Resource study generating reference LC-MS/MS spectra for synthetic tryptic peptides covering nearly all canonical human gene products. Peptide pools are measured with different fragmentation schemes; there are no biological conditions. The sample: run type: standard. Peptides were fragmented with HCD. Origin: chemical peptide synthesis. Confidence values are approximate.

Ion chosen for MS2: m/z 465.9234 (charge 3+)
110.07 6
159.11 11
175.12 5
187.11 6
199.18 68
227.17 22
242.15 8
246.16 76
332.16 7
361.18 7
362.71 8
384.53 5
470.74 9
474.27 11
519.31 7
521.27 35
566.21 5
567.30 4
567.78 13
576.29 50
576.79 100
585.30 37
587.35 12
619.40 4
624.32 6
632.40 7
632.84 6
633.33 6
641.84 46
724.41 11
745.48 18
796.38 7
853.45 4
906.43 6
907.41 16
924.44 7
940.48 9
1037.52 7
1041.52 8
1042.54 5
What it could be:
- ILQTSEHLLDAR | 0.99
Modifications: none
Monoisotopic mass: 1394.7518 Da
Matched intensity: 80%
Neutral mass: 1394.748 Da
Annotation: 110.07: imm. H; 175.12: y1; 199.18: a2; 227.17: b2; 242.15: int LQ; 246.16: y2; 361.18: y3; 362.71: y6^2+; 470.74: y8^2+; 474.27: y4; 521.27: y9^2+; 567.30: b10-NH3^2+; 576.29: y10-H2O^2+; 576.79: y10-NH3^2+; 585.30: y10^2+; 587.35: y5; 632.84: y11-H2O^2+; 633.33: y11-NH3^2+; 641.84: y11^2+; 724.41: y6; 853.45: y7; 940.48: y8; 1041.52: y9